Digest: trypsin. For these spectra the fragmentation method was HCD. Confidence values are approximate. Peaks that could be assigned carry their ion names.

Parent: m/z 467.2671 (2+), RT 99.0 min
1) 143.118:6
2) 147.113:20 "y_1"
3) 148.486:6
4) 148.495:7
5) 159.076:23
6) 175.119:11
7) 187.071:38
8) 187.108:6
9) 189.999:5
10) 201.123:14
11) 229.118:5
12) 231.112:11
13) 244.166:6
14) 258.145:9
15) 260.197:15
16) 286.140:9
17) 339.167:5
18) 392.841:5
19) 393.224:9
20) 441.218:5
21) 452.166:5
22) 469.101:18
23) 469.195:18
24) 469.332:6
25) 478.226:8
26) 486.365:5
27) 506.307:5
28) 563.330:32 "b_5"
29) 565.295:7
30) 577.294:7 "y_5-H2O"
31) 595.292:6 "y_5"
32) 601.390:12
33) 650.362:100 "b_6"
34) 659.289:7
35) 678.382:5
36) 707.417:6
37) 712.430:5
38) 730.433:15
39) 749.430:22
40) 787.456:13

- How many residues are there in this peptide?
  The peptide is 8 residues long.

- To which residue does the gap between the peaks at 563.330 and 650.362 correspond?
  The distance between the peaks is 87.032, which fits the residue mass of serine (S), 87.032.

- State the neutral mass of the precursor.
  The value is 932.520 Da, the product of (m/z − 1.00728) and 2.

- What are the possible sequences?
  PKLSHSHK
Confidence: fairly confident